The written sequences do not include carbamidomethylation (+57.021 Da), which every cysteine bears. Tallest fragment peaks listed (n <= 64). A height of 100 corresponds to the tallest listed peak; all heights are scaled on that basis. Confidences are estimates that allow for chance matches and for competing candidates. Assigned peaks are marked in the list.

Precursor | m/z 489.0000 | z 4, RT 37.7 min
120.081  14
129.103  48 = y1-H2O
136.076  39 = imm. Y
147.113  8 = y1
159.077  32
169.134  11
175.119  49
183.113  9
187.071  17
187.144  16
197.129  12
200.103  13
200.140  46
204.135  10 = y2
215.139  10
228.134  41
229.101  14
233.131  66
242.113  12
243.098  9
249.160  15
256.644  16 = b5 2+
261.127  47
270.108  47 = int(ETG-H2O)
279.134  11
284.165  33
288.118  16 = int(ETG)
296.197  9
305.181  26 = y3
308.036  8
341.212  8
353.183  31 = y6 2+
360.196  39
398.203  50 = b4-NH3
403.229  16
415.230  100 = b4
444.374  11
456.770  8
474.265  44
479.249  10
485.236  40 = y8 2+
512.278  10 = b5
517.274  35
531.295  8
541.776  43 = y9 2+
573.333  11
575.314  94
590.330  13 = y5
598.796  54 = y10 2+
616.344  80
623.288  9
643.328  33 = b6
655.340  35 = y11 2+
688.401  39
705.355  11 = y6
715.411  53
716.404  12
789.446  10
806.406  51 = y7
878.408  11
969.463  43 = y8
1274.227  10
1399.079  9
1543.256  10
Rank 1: KTGQPMINLYTDRETGK with an M+1 precursor
Assignment confidence: fairly confident
Intensity explained: 42%
Protein match: RNA-binding protein FUS (FUS, P35637)
Position in protein: 316-332
Neutral mass: 1951.971 Da (M+1 peak)
Order not shown by the fragments: K1-Q4, R13-E14

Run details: Organism: Homo sapiens. Protein cleavage by trypsin. Peptide fragmentation: HCD.